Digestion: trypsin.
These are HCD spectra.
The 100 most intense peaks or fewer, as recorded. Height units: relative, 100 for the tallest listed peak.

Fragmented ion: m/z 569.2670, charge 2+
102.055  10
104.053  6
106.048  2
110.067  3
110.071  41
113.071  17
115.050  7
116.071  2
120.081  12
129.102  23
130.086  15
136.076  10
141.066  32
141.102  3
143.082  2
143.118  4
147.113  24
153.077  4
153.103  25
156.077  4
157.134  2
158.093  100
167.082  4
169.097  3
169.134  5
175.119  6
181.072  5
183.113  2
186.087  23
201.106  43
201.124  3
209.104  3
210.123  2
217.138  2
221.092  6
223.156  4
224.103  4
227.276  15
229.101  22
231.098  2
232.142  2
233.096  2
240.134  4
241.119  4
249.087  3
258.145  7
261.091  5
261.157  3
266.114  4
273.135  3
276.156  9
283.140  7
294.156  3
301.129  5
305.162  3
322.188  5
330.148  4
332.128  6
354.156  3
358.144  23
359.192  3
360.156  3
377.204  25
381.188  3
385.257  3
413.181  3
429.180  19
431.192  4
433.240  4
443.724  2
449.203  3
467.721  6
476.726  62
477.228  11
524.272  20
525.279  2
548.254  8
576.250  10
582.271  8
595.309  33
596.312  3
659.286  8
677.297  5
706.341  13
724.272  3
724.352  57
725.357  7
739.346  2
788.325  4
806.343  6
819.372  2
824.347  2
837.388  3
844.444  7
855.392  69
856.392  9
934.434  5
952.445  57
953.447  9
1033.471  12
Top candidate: NAPMEAFTEK
Confidence in the match: 0.99
Alternatives: none
Precursor error: +2.0 ppm
Share of listed intensity explained: 70%
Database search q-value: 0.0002
Measured neutral mass: 1136.519 Da
Order not fixed by the main ion series: N1-A2
Annotated peaks:
102.055 imm(E)
104.053 imm(M)
120.081 imm(F)
129.102 y1-H2O+
130.086 y1-NH3+
141.102 internal AP-CO
147.113 y1+
158.093 a2+
169.097 internal AP
186.087 b2+
201.106 internal PM-CO
229.101 internal PM
231.098 internal TE
233.096 internal ME-CO
258.145 y2-H2O+
261.091 internal ME
266.114 b3-NH3+
276.156 y2+
283.140 b3+
332.128 internal MEA
358.144 internal PME
359.192 y3-H2O+
377.204 y3+
429.180 internal APME
449.203 internal EAFT
467.721 y8-H2O++
476.726 y8++
477.228 y8++ iso1
524.272 y4+
525.279 y4+ iso1
576.250 internal PMEAF
595.309 y5+
596.312 y5+ iso1
677.297 internal PMEAFT
706.341 y6-H2O+
724.352 y6+
725.357 y6+ iso1
837.388 y7-H2O+
855.392 y7+
856.392 y7+ iso1
934.434 y8-H2O+
952.445 y8+
953.447 y8+ iso1